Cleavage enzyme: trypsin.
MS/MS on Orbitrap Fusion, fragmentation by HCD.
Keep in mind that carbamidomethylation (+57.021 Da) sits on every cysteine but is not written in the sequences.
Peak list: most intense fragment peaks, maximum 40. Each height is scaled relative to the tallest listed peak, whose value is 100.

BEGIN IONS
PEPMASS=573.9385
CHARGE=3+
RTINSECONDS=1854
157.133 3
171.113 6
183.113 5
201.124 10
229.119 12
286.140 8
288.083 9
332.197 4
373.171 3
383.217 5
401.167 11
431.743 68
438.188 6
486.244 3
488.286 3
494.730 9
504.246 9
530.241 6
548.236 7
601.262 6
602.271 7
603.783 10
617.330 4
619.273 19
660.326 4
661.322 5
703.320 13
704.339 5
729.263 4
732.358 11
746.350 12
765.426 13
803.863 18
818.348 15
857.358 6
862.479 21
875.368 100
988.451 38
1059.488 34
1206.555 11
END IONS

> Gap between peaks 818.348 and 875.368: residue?
Delta = 57.020; match: glycine (G) (residue mass 57.021).

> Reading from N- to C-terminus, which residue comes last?
The residue is lysine (K).

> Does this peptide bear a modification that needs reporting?
No reportable modification.

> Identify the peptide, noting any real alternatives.
IDGDLFAIGDTCSHAK
Posterior probability: 0.99

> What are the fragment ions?
IG internal = 171.113; a2 = 201.124; b2 = 229.119; b3 = 286.140; DGD internal = 288.083; LFA internal = 332.197; a4 = 373.171; b4 = 401.167; y8 2+ = 438.188; y9 2+ = 494.730; y5 = 602.271; y11 2+ = 603.783; y12 2+ = 660.326; b6 = 661.322; y6 = 703.320; b7 = 732.358; y14 2+ = 746.350; y15 2+ = 803.863; y7 = 818.348; y8-H2O = 857.358; y8 = 875.368; y9 = 988.451; y10 = 1059.488; y11 = 1206.555